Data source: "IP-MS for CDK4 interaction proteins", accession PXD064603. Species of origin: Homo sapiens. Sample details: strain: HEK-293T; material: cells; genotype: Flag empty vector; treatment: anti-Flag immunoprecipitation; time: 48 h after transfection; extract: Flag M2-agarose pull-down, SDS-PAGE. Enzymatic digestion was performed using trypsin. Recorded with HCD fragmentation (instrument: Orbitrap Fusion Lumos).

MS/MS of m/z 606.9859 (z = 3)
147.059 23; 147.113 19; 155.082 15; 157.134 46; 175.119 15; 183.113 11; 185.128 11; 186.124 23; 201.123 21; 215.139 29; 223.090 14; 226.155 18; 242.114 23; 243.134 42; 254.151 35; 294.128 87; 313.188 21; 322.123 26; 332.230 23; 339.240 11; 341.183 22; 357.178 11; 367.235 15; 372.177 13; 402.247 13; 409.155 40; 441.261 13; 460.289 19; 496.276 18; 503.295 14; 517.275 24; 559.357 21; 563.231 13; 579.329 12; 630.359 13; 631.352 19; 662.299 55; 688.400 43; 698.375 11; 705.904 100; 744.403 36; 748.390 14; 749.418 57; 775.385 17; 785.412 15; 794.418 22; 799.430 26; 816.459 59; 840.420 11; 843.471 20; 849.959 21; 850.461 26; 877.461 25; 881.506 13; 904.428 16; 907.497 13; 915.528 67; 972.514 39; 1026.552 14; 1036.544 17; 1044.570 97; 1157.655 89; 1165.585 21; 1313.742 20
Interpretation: C(pam)FSPGVIEVQEVQGKK
Conf.: likely
Measured neutral mass: 1817.936 Da
Peak annotations:
- 147.059: a1
- 147.113: y1
- 155.082: int(PG)
- 186.124: int(GK)
- 215.139: int(IE-CO)
- 242.114: int(SPG)
- 243.134: int(IE)
- 254.151: int(PGV)
- 294.128: a2
- 322.123: b2
- 332.230: y3
- 341.183: int(SPGV)
- 357.178: int(EVQ)
- 367.235: int(PGVI)
- 409.155: b3
- 460.289: y4
- 496.276: int(PGVIE)
- 559.357: y5
- 563.231: b5
- 579.329: y10++
- 662.299: b6
- 688.400: y6
- 705.904: y13++
- 749.418: y14++
- 775.385: b7
- 799.430: y7-NH3
- 816.459: y7
- 904.428: b8
- 915.528: y8
- 1026.552: y9-H2O
- 1044.570: y9
- 1157.655: y10
- 1313.742: y12